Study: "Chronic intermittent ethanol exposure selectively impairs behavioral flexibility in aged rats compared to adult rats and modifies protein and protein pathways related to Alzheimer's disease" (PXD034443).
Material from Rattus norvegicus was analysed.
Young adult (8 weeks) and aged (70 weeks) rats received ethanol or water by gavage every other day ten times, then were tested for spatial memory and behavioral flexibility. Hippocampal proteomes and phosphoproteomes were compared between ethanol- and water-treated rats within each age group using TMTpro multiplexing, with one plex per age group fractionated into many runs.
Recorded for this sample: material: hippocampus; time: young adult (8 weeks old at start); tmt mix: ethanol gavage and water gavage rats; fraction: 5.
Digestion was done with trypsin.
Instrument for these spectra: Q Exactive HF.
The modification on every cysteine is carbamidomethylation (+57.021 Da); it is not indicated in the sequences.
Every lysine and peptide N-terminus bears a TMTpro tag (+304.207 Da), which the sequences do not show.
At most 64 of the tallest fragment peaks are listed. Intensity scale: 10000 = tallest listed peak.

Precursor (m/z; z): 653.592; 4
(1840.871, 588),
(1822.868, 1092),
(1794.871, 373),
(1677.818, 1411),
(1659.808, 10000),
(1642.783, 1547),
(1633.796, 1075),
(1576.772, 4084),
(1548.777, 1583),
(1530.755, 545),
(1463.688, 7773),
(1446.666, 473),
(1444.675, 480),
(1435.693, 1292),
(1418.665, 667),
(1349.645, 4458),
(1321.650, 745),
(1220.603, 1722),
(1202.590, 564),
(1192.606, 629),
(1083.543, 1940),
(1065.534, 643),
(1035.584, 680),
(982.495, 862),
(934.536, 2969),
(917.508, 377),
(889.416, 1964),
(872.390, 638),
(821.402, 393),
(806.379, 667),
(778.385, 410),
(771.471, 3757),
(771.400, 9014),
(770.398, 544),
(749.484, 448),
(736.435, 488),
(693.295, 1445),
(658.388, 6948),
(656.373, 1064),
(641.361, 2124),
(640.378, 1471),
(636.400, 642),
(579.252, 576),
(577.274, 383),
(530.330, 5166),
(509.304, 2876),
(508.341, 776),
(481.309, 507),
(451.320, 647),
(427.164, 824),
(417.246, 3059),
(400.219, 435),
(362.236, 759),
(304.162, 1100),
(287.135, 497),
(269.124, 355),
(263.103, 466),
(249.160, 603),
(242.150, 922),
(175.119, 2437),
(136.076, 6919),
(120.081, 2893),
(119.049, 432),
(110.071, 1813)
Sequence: GFFDPNTHENLTYLQLLER
Reliability: 0.99
Share of listed intensity explained: 87%
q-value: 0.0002
Residues the ladder does not order: P5-N6
Matched peaks: {"175.119": "y1 +R", "304.162": "y2 +E", "417.246": "y3 +L", "530.330": "y4 +L", "658.388": "y5 +Q", "771.471": "y6 +L", "934.536": "y7 +Y", "1035.584": "y8 +T", "362.236": "b1 +G", "509.304": "b2 +F", "656.373": "b3 +F", "771.400": "b4 +D", "982.495": "b6 +PN", "1083.543": "b7 +T", "1220.603": "b8 +H", "1349.645": "b9 +E", "1463.688": "b10 +N", "1576.772": "b11 +L", "1677.818": "b12 +T", "1840.871": "b13 +Y", "287.135": "y2-NH3", "400.219": "y3-NH3", "640.378": "y5-H2O", "641.361": "y5-NH3", "917.508": "y7-NH3", "1065.534": "b7-H2O", "1202.590": "b8-H2O", "1446.666": "b10-NH3", "1659.808": "b12-H2O", "1822.868": "b13-H2O", "481.309": "a2", "1192.606": "a8", "1321.650": "a9", "1435.693": "a10", "1548.777": "a11", "242.150": "LQ internal", "263.103": "FD internal", "579.252": "PNTHE internal", "693.295": "PNTHEN internal", "110.071": "imm H", "120.081": "imm F", "136.076": "imm Y"}